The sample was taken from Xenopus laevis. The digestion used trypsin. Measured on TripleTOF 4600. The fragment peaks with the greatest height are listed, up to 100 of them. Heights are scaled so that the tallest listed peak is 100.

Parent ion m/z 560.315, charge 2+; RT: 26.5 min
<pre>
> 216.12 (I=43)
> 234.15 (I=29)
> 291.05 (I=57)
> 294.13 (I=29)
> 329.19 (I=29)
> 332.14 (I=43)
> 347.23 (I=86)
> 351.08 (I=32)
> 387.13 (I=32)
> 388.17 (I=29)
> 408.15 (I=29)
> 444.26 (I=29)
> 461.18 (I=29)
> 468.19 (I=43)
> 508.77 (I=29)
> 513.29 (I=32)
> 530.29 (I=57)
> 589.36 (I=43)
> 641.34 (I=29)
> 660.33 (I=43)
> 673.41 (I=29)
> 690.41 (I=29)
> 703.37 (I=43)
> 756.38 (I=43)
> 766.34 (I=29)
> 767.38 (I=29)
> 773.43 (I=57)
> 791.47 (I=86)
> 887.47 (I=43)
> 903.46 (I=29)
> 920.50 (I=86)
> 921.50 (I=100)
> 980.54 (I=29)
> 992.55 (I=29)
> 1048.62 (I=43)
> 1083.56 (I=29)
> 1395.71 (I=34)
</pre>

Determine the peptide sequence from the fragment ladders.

The precursor ion at m/z 560.315 carries charge 2+, so its neutral mass is 1118.615 Da.

Start at 19.018 (water plus a proton) and follow the y series from the C-terminus:
y2 234.15: +215.13 = possibly K + S (order not shown)
y3 347.23: +113.08 = L/I
y5 589.36: +242.13 = possibly E + L/I, or K + N (order not shown)
y6 690.41: +101.05 = T
y7 791.47: +101.06 = T
y8 920.50: +129.03 = E
Interval from the last y ion to the full peptide (MH+): 199.12 = possibly A + K (order not shown)

b series | from N-terminus | start H+ (1.007):
b(n) 329.19: +328.18 = a stretch that the mass alone does not identify
b(n) 660.33: +331.14 = a stretch that the mass alone does not identify

From b 660.33, y 589.36 and the neutral mass: 129.06 = E
From b 660.33, y 347.23 and the neutral mass: 113.07 = L/I

From these steps alone: (199.12 Da)ETTELL(215.13 Da). L stands for leucine or isoleucine, which have the same mass.

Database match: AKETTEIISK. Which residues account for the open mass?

The gap of 199.12 is AK, calculated 199.132.
The gap of 215.13 is SK, calculated 215.127.
The peptide's calculated mass is 1118.618 Da.

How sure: secure
Peak annotations: 347.23 [y3] | 791.47 [y7] | 920.50 [y8] | 773.43 [y7-H2O] | 589.36 [y5] | 660.33 [b6] | 756.38 [b7-NH3] | 234.15 [y2] | 329.19 [b3] | 690.41 [y6] | 903.46 [y8-NH3]